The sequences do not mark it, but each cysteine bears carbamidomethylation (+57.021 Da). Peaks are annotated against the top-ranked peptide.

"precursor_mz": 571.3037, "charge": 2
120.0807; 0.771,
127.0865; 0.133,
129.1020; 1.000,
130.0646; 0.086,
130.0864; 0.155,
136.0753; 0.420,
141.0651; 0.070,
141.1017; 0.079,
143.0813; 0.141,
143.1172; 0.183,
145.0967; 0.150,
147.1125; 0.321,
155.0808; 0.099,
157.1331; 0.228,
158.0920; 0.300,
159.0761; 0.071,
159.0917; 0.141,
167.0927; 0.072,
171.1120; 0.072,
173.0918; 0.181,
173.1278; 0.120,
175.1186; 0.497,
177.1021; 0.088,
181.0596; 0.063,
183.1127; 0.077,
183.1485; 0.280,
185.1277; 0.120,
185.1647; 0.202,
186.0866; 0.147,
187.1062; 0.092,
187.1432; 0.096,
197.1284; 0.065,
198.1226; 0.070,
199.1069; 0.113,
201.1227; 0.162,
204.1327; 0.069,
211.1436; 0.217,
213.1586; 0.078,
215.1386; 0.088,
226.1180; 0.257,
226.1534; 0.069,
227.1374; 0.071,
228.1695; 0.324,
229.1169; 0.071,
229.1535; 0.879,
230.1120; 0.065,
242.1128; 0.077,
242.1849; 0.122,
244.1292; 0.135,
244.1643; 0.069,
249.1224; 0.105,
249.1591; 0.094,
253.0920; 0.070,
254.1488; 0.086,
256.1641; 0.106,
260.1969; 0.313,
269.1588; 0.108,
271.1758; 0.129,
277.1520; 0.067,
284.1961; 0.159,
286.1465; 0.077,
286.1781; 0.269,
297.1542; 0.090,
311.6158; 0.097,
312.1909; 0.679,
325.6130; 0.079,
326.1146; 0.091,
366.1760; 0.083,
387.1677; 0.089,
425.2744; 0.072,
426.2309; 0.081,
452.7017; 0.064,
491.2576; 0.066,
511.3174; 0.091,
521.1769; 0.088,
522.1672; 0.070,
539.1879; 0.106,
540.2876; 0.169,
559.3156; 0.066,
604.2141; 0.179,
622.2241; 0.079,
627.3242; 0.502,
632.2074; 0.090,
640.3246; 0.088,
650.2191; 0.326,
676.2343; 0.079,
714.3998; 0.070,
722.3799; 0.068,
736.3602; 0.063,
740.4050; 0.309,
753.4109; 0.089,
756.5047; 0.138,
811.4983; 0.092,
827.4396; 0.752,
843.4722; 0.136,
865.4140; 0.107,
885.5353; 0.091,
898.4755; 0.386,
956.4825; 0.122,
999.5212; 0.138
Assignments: 120.0807 (F immonium); 827.4396 (y7); 627.3242 (y5); 175.1186 (y1); 898.4755 (y8); 740.4050 (y6); 158.0920 (y1-NH3); 226.1180 (b3-H2O); 540.2876 (y4); 143.0813 (b2); 999.5212 (y9); 244.1292 (b3); 297.1542 (b4-H2O); 491.2576 (y9-H2O^2+)
Proposed sequence: AATASLSAFFR
ID confidence: 0.99
Modified residues: none; Molecular formula: C52H80N14O15; Share of listed intensity explained: 27%; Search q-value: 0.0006; Observed mass: 1140.593 Da; Residues whose order the peaks leave open: A8-F10

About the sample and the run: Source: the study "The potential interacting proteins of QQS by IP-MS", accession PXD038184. The sample was taken from Arabidopsis thaliana. Sample details: material: anthers; time: flower stage 12-15; extract: immunoprecipitate. The digest was prepared with trypsin. The measurements used LTQ as the mass spectrometer and HCD for fragmentation.